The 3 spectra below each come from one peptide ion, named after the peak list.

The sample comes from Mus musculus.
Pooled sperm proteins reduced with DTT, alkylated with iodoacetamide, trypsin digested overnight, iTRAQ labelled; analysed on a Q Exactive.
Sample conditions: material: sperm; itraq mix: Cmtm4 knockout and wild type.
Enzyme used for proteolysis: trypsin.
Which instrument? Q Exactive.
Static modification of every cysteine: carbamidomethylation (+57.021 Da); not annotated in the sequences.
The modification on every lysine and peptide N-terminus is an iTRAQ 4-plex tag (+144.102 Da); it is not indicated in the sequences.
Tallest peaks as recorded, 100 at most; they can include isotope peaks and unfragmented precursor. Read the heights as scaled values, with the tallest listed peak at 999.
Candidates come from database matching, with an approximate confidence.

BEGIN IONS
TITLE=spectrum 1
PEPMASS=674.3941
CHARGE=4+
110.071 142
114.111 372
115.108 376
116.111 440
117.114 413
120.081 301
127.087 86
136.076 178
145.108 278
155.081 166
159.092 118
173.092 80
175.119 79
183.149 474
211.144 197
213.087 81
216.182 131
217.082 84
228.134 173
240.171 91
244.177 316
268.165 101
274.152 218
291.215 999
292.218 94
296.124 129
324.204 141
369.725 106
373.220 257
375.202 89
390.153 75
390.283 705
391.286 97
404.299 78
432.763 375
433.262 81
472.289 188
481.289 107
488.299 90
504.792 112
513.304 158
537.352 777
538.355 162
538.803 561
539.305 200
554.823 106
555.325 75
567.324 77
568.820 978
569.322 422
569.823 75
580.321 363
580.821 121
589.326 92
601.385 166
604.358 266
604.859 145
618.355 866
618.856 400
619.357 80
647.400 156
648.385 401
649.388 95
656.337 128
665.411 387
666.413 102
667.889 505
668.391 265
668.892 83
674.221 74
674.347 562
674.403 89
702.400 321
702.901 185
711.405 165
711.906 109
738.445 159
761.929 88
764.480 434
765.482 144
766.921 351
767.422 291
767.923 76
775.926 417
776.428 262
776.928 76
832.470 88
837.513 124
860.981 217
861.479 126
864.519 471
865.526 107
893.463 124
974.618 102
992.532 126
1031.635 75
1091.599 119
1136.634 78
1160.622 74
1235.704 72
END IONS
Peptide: VPFIHVGNQVVSELGPIVQFVK
Confidence: high
Identified fragments: 110.071 [immonium H], 114.111 [reporter ion], 115.108 [reporter ion], 116.111 [reporter ion], 117.114 [reporter ion], 120.081 [immonium F], 127.087 [int GP-CO], 145.108 [intact tag], 155.081 [int GP], 183.149 [int PI-CO], 211.144 [int PI], 216.182 [a(1)], 217.082 [int SE], 228.134 [int QV], 244.177 [b(1)], 268.165 [int LGP], 291.215 [y(1)], 292.218 [y(1) 13C], 369.725 [b(5)(2+)], 375.202 [int VQF], 390.283 [y(2)], 391.286 [y(2) 13C], 488.299 [b(3)], 504.792 [b(8)(2+)], 537.352 [y(3)], 538.355 [y(3) 13C], 568.820 [b(9)(2+)], 569.322 [b(9)(2+) 13C], 569.823 [b(9)(2+) 13C2], 601.385 [b(4)], 618.355 [b(10)(2+)], 618.856 [b(10)(2+) 13C], 619.357 [b(10)(2+) 13C2], 647.400 [y(4)-H2O], 648.385 [y(4)-NH3], 649.388 [y(4)-NH3 13C], 665.411 [y(4)], 666.413 [y(4) 13C], 667.889 [b(11)(2+)], 668.391 [b(11)(2+) 13C], 668.892 [b(11)(2+) 13C2], 702.400 [b(12)-H2O(2+)], 702.901 [b(12)-H2O(2+) 13C], 711.405 [b(12)(2+)], 711.906 [b(12)(2+) 13C], 738.445 [b(5)], 764.480 [y(5)], 765.482 [y(5) 13C], 766.921 [b(13)-H2O(2+)], 767.422 [b(13)-H2O(2+) 13C], 767.923 [b(13)-H2O(2+) 13C2], 775.926 [b(13)(2+)], 776.428 [b(13)(2+) 13C], 776.928 [b(13)(2+) 13C2], 832.470 [b(14)(2+)], 837.513 [b(6)], 860.981 [b(15)(2+)], 861.479 [b(15)(2+) 13C], 974.618 [y(7)], 1031.635 [y(8)], 1136.634 [b(9)], 1235.704 [b(10)]

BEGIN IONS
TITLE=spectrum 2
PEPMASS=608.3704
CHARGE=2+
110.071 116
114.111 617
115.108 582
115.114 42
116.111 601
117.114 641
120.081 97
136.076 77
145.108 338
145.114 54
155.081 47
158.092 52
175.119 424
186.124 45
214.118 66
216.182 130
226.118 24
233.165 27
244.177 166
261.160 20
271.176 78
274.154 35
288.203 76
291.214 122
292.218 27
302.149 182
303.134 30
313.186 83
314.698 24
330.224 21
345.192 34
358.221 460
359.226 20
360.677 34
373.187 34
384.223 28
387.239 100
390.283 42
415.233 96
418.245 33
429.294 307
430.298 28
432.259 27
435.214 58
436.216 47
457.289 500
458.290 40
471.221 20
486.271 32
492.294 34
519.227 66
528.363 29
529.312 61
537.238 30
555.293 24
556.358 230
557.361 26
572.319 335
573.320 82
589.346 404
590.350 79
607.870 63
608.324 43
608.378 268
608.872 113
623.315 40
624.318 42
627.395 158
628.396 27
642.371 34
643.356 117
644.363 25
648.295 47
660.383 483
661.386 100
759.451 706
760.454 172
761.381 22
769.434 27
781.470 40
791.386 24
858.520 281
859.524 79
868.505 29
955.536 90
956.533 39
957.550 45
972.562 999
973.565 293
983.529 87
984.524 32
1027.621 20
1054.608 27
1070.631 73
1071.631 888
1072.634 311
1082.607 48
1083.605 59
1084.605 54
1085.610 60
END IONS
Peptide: VNVVAPGFIR
Confidence: high
Identified fragments: 114.111 [reporter ion], 115.108 [reporter ion], 115.114 [reporter ion], 116.111 [reporter ion], 117.114 [reporter ion], 120.081 [immonium F], 145.108 [intact tag], 155.081 [int PG], 158.092 [y(1)-NH3], 175.119 [y(1)], 186.124 [int NV-CO], 214.118 [int NV], 216.182 [a(1)], 226.118 [int APG], 233.165 [int FI-CO], 244.177 [b(1)], 261.160 [int FI], 271.176 [y(2)-NH3], 288.203 [y(2)], 302.149 [int PGF], 313.186 [int NVV], 330.224 [a(2)], 358.221 [b(2)], 359.226 [b(2) 13C], 373.187 [int APGF], 384.223 [int NVVA], 415.233 [int PGFI], 418.245 [y(3)-NH3], 429.294 [a(3)], 430.298 [a(3) 13C], 457.289 [b(3)], 458.290 [b(3) 13C], 492.294 [y(4)], 528.363 [a(4)], 556.358 [b(4)], 557.361 [b(4) 13C], 572.319 [y(5)-NH3], 573.320 [y(5)-NH3 13C], 589.346 [y(5)], 590.350 [y(5) 13C], 627.395 [b(5)], 628.396 [b(5) 13C], 643.356 [y(6)-NH3], 644.363 [y(6)-NH3 13C], 660.383 [y(6)], 661.386 [y(6) 13C], 759.451 [y(7)], 760.454 [y(7) 13C], 781.470 [b(7)], 858.520 [y(8)], 859.524 [y(8) 13C], 955.536 [y(9)-NH3], 956.533 [y(9)-NH3 13C], 972.562 [y(9)], 973.565 [y(9) 13C]

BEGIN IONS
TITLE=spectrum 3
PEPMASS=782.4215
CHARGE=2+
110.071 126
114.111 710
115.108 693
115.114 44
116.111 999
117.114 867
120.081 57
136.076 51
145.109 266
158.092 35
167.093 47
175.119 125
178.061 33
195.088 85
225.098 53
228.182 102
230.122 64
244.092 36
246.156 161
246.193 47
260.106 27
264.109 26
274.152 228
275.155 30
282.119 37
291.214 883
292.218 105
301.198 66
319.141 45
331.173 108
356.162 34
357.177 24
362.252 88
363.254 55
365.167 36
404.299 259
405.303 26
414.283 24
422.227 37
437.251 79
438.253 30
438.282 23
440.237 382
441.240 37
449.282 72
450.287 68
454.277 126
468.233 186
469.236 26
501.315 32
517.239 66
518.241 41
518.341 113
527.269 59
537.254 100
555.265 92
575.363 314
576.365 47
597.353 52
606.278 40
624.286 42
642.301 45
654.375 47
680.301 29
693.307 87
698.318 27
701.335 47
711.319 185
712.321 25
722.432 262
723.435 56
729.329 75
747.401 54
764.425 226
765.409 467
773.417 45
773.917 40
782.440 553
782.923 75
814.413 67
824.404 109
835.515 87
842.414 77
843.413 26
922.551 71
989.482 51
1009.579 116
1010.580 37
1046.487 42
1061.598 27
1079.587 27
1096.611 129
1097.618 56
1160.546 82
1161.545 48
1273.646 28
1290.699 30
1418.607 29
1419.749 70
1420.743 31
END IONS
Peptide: EGHSSSLFGNIK
Confidence: high
Identified fragments: 110.071 [immonium H], 114.111 [reporter ion], 115.108 [reporter ion], 115.114 [reporter ion], 116.111 [reporter ion], 117.114 [reporter ion], 120.081 [immonium F], 145.109 [intact tag], 167.093 [int GH-CO], 195.088 [int GH], 225.098 [int HS], 246.156 [a(1)], 264.109 [int GHS-H2O], 274.152 [b(1)], 275.155 [b(1) 13C], 282.119 [int GHS], 291.214 [y(1)], 292.218 [y(1) 13C], 319.141 [int FGN], 331.173 [b(2)], 356.162 [b(6)-H2O(2+)], 365.167 [b(6)(2+)], 404.299 [y(2)], 405.303 [y(2) 13C], 440.237 [a(3)], 441.240 [a(3) 13C], 468.233 [b(3)], 469.236 [b(3) 13C], 501.315 [y(3)-NH3], 518.341 [y(3)], 527.269 [a(4)], 537.254 [b(4)-H2O], 555.265 [b(4)], 575.363 [y(4)], 576.365 [y(4) 13C], 624.286 [b(5)-H2O], 642.301 [b(5)], 701.335 [a(6)], 711.319 [b(6)-H2O], 712.321 [b(6)-H2O 13C], 722.432 [y(5)], 723.435 [y(5) 13C], 729.329 [b(6)], 773.417 [prec-H2O(2+)], 773.917 [prec-H2O(2+) 13C], 814.413 [a(7)], 824.404 [b(7)-H2O], 835.515 [y(6)], 842.414 [b(7)], 843.413 [b(7) 13C], 922.551 [y(7)], 989.482 [b(8)], 1009.579 [y(8)], 1010.580 [y(8) 13C], 1079.587 [y(9)-NH3], 1096.611 [y(9)], 1097.618 [y(9) 13C], 1160.546 [b(10)], 1161.545 [b(10) 13C], 1290.699 [y(11)]